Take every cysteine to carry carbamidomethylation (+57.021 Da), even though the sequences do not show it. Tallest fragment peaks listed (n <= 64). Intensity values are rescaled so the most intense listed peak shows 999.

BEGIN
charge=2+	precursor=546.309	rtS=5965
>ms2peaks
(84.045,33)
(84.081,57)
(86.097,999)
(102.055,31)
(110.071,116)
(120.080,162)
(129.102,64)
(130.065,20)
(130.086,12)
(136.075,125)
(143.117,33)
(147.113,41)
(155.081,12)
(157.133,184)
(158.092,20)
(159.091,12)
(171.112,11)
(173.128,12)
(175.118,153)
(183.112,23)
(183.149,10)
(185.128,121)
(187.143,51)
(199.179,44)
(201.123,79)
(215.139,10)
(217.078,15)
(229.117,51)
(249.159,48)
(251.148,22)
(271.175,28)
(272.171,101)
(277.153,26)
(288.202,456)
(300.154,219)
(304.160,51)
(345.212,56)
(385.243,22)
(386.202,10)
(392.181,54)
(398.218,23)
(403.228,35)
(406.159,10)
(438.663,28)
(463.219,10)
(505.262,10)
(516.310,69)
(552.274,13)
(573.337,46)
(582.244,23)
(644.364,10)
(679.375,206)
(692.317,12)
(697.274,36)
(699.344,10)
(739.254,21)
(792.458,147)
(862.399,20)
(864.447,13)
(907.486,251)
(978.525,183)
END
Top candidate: IADLYIDLR 99%
Formula: C50H82N12O15
Monoisotopic mass: 1090.6023 Da
Intensity explained: 73%
Cleavages seen: 8 of 8
Protein's organism: Mytilus edulis
Precursor neutral mass: 1090.603 Da
Order taken from the database: none
Interpreted peaks: {"175.118": "y(1)+", "288.202": "y(2)+", "403.228": "y(3)+", "516.310": "y(4)+", "679.375": "y(5)+", "792.458": "y(6)+", "907.486": "y(7)+", "978.525": "y(8)+", "185.128": "b(2)+", "300.154": "b(3)+", "158.092": "y(1)-NH3+", "271.175": "y(2)-NH3+", "386.202": "y(3)-NH3+", "157.133": "a(2)+", "201.123": "internal DL-CO", "229.117": "internal DL", "249.159": "internal LY-CO", "277.153": "internal LY", "392.181": "internal DLY", "463.219": "internal ADLY", "505.262": "internal DLYI", "86.097": "Imm-L/I", "136.075": "Imm-Y"}

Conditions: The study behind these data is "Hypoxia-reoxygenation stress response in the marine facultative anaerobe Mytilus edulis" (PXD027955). Source organism: Mytilus edulis. The sample: material: digestive gland mitochondria; extract: phosphoprotein enrichment; treatment: normoxic control. Digestion enzyme: trypsin. The mass spectrometer used for acquisition was Q Exactive.